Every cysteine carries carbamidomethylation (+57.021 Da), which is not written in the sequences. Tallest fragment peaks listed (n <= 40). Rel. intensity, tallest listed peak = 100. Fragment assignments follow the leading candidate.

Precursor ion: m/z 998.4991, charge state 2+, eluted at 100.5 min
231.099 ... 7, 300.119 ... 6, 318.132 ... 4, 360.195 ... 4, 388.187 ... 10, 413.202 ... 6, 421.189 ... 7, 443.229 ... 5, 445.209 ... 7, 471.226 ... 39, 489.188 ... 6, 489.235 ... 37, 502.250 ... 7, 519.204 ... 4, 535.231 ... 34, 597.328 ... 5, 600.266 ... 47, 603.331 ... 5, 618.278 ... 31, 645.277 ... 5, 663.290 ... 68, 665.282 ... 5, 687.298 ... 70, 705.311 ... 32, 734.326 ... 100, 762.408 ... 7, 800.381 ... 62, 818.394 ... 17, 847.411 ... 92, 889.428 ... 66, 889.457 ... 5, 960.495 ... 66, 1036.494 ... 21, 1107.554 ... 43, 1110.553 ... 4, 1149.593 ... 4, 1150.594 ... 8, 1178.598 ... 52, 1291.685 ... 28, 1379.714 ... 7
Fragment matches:
y3	421.189
y4	535.231
y5	663.290
y6	734.326
y7	847.411
y8	960.495
y9	1107.554
y10	1178.598
y11	1291.685
b3	388.187
b4	489.235
b5	618.278
b6	705.311
b7	818.394
b8	889.428
b9	1036.494
b10	1149.593
y5-H2O	645.277
b4-H2O	471.226
b5-H2O	600.266
b6-H2O	687.298
b7-H2O	800.381
a3	360.195
int(TE)	231.099
int(TES-H2O)	300.119
int(TES)	318.132
Possible identities:
1. (pyro)-QYITESLAFLLAQNMDR | 99%
Monoisotopic mass: 1994.9772 Da
Explained intensity: 92%
Cleavages seen: 12 of 16
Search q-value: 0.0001
Protein: Very long-chain specific acyl-CoA dehydrogenase, mitochondrial (EDS130_LOCUS10205, A0A814AAQ1)
Neutral mass: 1994.984 Da
Stretches of unproven order: Q1-I3, M15-R17

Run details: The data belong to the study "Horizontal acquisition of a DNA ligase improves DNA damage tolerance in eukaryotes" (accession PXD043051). Source organism: Adineta vaga. Recorded for this sample: material: whole animal soluble protein extract. Protease: trypsin. The data come from timsTOF Pro.